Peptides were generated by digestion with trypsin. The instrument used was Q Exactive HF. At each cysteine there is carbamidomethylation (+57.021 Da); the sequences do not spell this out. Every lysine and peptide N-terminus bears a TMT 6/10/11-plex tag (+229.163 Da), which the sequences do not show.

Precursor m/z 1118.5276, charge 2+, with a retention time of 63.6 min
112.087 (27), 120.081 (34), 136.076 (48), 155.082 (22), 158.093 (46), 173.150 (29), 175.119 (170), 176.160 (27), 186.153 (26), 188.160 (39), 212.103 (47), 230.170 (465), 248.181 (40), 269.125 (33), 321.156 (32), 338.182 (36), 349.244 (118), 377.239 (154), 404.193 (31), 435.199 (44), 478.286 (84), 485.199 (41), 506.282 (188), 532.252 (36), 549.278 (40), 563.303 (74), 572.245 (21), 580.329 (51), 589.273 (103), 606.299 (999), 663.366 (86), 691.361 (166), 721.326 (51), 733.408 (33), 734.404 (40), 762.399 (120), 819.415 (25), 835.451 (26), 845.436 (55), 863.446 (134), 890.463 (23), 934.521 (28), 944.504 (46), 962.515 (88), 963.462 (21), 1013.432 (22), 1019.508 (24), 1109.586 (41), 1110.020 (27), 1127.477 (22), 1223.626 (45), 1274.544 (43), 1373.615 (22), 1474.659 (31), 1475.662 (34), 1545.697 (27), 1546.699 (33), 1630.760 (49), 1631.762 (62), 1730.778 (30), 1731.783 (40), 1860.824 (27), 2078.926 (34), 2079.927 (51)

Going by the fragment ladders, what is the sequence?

The neutral mass is 2235.041 Da for the 2+ precursor at m/z 1118.5276.

The y-ion series, read from the C-terminus, with a start of 19.018 (water plus a proton):
y1 175.119: +156.101 = R
y2 338.182: +163.063 = Y
y4 549.278: +211.096 = a mass that would fit N + P
y5 606.299: +57.021 = G
y6 721.326: +115.027 = D
y8 1013.432: +292.106 = a mass that would fit E + Y
y9 1127.477: +114.045 = N
y10 1274.544: +147.067 = F
y11 1373.615: +99.071 = V
y12 1474.659: +101.044 = T
y13 1545.697: +71.038 = A
y15 1730.778: +185.081 = a mass that would fit A + N, or G + Q
Subtracting the last y ion from MH+: 505.27 = a mass that would fit E + F, after taking off the terminal +229.16

b series from the N-terminal end, starting value H+ (1.007):
b1 377.239: +376.232 = F with the terminal +229.16
b2 506.282: +129.043 = E
b3 563.303: +57.021 = G
b4 691.361: +128.058 = Q
b5 762.399: +71.038 = A
b6 863.446: +101.047 = T
b7 962.515: +99.069 = V
b8 1109.586: +147.071 = F
b9 1223.626: +114.040 = N
b? 1630.760: +407.134 = an unread stretch

These steps get as far as FEGQATVFN{292.106}DG{211.096}YR, leaving the gaps open.

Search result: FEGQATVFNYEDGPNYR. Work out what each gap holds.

YE weighs 292.106, for the gap of 292.106.
PN weighs 211.096, for the gap of 211.096.
The peptide's calculated mass is 2235.044 Da.

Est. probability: 99%
What each peak is:
y1: 175.119
y2: 338.182
y4: 549.278
y5: 606.299
y6: 721.326
y8: 1013.432
y9: 1127.477
y10: 1274.544
y11: 1373.615
y12: 1474.659
y13: 1545.697
y15: 1730.778
b1: 377.239
b2: 506.282
b3: 563.303
b4: 691.361
b5: 762.399
b6: 863.446
b7: 962.515
b8: 1109.586
b9: 1223.626
b12: 1630.760
y1-NH3: 158.093
y2-NH3: 321.156
y3-NH3: 435.199
y4-NH3: 532.252
y5-NH3: 589.273
b6-H2O: 845.436
b7-H2O: 944.504
a1: 349.244
a2: 478.286
a4: 663.366
a5: 734.404
a6: 835.451
a7: 934.521
precursor-NH3^2: 1110.020
int(GP): 155.082
int(PN): 212.103
int(GPN): 269.125
R-NH3 immonium: 112.087
F immonium: 120.081
Y immonium: 136.076
intact tag: 230.170
y12 isotope: 1475.662
y13 isotope: 1546.699
b12 isotope: 1631.762
y15 isotope: 1731.783